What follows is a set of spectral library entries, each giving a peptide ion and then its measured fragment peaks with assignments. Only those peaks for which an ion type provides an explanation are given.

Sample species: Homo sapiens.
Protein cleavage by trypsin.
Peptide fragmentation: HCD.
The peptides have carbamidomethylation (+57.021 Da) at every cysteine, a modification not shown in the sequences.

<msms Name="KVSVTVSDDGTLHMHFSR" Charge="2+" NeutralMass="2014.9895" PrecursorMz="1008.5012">
<mz_values>175.12 200.18 228.17 262.15 386.28 409.22 414.27 546.28 586.39 614.39 677.32 801.86 814.39 816.46 894.92 895.42 927.46 931.47 999.49 1085.52 1200.57 1315.59 1402.61 1501.69 1602.74</mz_values>
<intensity_values>7 8 10 11 16 20 12 49 12 11 38 30 43 11 20 36 19 43 43 98 43 19 100 45 45</intensity_values>
<ion>"y1" "a2" "b2" "y2" "a4" "y3" "b4" "y4" "a6" "b6" "y5" "y14++" "y6" "b8" "y16++" "y16++ 13C" "y7" "b9" "prec-H2O++" "y9" "y10" "y11" "y12" "y13" "y14"</ion>
</msms>
Posterior probability: 99%